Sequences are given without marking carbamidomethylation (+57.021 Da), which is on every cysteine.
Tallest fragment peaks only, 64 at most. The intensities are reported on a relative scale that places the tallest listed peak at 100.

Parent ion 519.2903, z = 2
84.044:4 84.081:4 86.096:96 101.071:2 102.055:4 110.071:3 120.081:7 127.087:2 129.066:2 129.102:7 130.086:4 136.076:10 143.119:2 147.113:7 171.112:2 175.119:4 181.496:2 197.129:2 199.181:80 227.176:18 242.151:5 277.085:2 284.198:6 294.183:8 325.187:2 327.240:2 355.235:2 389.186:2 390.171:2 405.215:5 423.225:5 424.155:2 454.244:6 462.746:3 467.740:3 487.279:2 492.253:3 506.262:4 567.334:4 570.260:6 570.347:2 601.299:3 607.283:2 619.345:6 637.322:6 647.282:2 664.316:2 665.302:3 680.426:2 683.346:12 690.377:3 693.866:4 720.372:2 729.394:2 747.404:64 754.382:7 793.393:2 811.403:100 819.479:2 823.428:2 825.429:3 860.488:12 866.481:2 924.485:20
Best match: LLGALM[Oxidation]EFK
Reliability: 99%
Other contenders: none found
Molecular formula: C48H80N10O13S
Calculated mass: 1036.5627 Da
Matched intensity: 86%
Bonds covered: 8 of 8
Source protein: Kinesin heavy chain, putative (TGME49_273560, A0A125YU28)
Position in protein: 1211-1219
Taxon: Toxoplasma gondii
Measured neutral mass: 1036.566 Da
Order not fixed by the main ion series: none
Ions assigned:
m/z 84.044: immonium E-18
m/z 84.081: immonium K-17
m/z 86.096: immonium L/I
m/z 101.071: internal-GA-28
m/z 102.055: immonium E
m/z 120.081: immonium F
m/z 129.066: internal-GA
m/z 129.102: y1-18
m/z 130.086: y1-17
m/z 143.119: internal-LG-28
m/z 147.113: y1
m/z 171.112: internal-LG
m/z 199.181: a2
m/z 227.176: b2
m/z 242.151: internal-LGA
m/z 277.085: internal-M[Oxidation]E
m/z 284.198: b3
m/z 294.183: y2
m/z 327.240: a4
m/z 355.235: b4
m/z 389.186: internal-GALM[Oxidation]
m/z 390.171: internal-LM[Oxidation]E
m/z 405.215: y3-18
m/z 423.225: y3
m/z 424.155: internal-M[Oxidation]EF
m/z 462.746: y8^2
m/z 506.262: y4-64
m/z 570.260: y4
m/z 619.345: y5-64
m/z 683.346: y5
m/z 747.404: y7-64
m/z 754.382: y6
m/z 793.393: y7-18
m/z 811.403: y7
m/z 860.488: y8-64
m/z 924.485: y8

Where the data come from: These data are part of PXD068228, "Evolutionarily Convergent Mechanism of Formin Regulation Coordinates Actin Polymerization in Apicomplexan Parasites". The sample was obtained from Toxoplasma gondii ME49. Enzyme: trypsin. MS/MS acquired on Orbitrap Eclipse.